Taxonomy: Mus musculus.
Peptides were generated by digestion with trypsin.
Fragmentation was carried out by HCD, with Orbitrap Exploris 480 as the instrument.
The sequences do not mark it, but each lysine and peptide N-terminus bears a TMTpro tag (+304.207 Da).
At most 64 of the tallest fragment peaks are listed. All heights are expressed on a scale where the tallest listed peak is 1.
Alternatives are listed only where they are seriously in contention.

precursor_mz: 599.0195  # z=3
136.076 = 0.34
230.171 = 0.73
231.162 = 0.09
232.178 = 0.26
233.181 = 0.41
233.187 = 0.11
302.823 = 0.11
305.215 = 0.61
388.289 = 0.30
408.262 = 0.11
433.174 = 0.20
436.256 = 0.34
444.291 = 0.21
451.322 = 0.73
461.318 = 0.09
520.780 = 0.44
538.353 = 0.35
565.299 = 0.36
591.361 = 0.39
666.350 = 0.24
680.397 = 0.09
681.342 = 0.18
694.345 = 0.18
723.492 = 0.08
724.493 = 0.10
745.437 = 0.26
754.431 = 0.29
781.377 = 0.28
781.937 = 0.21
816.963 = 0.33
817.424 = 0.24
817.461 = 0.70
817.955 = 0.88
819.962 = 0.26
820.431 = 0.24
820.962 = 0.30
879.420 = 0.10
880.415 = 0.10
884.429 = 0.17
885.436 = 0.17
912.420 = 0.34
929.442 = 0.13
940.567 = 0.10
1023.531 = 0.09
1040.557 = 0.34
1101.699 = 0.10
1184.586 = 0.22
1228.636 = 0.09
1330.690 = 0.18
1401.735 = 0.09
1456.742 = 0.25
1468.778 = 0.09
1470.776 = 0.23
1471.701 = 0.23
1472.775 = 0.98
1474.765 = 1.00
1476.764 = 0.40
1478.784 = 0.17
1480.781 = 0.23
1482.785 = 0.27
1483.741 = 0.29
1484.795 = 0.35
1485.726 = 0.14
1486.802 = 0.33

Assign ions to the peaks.
451.322 [y_1], 1101.699 [y_4], 680.397 [y_6++], 436.256 [b_1], 565.299 [b_2], 694.345 [b_3], 781.377 [b_4], 912.420 [b_5], 408.262 [a_1], 666.350 [a_3], 305.215 [intact tag]

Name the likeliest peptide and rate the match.
MEESMKK (secure)

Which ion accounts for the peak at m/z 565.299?
m/z 565.299 = b_2; the first 2 residues (ME), charge 1+.

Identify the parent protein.
Heterogeneous nuclear ribonucleoprotein M (Hnrnpm, Q9D0E1), residues 120 to 126.